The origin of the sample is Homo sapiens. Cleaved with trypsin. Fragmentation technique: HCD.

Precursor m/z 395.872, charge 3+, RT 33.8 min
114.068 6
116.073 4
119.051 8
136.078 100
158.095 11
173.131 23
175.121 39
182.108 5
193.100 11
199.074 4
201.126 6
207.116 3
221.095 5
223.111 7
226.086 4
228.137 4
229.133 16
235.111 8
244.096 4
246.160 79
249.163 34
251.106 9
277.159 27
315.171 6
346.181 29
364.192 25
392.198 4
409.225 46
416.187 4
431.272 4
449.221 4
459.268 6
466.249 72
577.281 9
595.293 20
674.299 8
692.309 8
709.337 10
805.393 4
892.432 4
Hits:
1) IYSLNEGYAR, near certain
Modifications: none; Calculated mass: 1184.5826 Da; Bond coverage: 8 of 9; Source protein: Fructose-1,6-bisphosphatase 1 (FBP1, P09467); Location: 209-218; Protein's organism: Homo sapiens; Measured neutral mass: 1184.594 Da
Fragment matches: immonium Y 136.078 | y1-NH3 158.095 | internal SL-CO 173.131 | y1 175.121 | internal GY-CO 193.100 | internal SL 201.126 | internal YA-CO 207.116 | internal GY 221.095 | internal YS-CO 223.111 | internal NE-H2O 226.086 | internal LN 228.137 | y2-NH3 229.133 | internal YA 235.111 | internal NE 244.096 | y2 246.160 | a2 249.163 | internal YS 251.106 | b2 277.159 | internal SLN 315.171 | b3-H2O 346.181 | b3 364.192 | y3-NH3 392.198 | y3 409.225 | y4-NH3 449.221 | b4-H2O 459.268 | y4 466.249 | y5-H2O 577.281 | y5 595.293 | y6-NH3 692.309 | y6 709.337 | y7-NH3 805.393 | y8-NH3 892.432